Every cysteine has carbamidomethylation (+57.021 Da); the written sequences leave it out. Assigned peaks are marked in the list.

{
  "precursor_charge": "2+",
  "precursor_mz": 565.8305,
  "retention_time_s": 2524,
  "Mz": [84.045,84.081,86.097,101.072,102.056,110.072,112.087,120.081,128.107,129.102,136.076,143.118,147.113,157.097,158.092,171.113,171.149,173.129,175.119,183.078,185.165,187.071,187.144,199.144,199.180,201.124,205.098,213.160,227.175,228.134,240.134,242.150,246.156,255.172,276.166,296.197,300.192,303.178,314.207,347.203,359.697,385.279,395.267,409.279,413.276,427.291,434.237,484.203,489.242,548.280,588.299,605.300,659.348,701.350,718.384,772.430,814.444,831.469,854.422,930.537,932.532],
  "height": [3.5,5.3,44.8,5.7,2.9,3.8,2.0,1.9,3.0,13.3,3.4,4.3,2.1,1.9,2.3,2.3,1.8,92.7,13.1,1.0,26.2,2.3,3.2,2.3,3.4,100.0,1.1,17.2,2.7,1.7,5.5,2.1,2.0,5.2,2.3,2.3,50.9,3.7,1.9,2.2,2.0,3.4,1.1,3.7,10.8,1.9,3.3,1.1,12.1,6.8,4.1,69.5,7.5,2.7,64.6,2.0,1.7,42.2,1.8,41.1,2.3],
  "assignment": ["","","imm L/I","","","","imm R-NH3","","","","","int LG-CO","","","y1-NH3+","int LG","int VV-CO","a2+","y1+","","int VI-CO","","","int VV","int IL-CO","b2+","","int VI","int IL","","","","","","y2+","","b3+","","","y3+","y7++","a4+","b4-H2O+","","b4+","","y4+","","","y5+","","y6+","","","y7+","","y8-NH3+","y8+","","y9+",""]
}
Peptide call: TVVILGNSATR 99%
Formula: C48H87N15O16 | Calculated mass: 1129.6455 Da | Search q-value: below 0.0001 | Protein match: Precorrin-3 methyltransferase (Pden_2536, A1B529) | Protein's organism: Paracoccus denitrificans | Observed mass: 1129.646 Da

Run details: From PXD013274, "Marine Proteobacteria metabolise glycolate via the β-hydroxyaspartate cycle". The sample was prepared from Paracoccus denitrificans PD1222. Experimental condition: strain: PD1222; material: cells; time: mid-exponential phase; extract: SDS lysate, tryptic peptides (SP3). The peptides come from proteins digested with trypsin. The instrument was Q Exactive.